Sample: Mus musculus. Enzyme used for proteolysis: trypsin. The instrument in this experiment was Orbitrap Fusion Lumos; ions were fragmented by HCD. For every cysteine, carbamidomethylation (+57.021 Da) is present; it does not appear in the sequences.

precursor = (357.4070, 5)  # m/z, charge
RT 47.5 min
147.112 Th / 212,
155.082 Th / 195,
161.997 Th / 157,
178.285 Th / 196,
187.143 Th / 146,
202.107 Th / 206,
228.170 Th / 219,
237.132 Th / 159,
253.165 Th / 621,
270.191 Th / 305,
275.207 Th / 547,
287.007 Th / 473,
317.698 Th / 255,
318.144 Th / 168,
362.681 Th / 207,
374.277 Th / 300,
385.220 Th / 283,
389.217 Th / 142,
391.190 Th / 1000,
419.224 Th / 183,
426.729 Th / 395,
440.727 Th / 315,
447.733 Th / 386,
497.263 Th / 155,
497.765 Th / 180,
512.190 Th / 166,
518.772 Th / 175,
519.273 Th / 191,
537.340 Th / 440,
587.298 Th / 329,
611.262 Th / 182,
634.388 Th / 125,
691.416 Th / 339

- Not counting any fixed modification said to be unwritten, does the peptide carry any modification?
  None.

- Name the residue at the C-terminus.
  That is lysine (K).

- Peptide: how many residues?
  16 residues in total.

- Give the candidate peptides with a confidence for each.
    IRIDAMHGVVGPYVKK: 0.99

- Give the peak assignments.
  147.112	y1
275.207	y2
374.277	y3
537.340	y4
634.388	y5
317.698	y5^2
691.416	y6
270.191	b2
419.224	b7^2
447.733	b8^2
497.263	b9^2
253.165	b2-17
155.082	internal-GP
228.170	internal-VK
318.144	internal-GPY
385.220	internal-RID
497.765	b9^2+i

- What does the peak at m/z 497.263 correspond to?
  Peak m/z 497.263 -> b9^2: the first 9 residues (IRIDAMHGV), charge 2+.

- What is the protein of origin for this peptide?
  Phosphoglucomutase-1 (Pgm1, Q9D0F9), residues 220 to 235.

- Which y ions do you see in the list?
  y1, y2, y3, y4, y5 and y6.

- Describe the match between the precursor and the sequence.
  Using the theoretical m/z of 357.4068, one obtains an error of +0.7 ppm.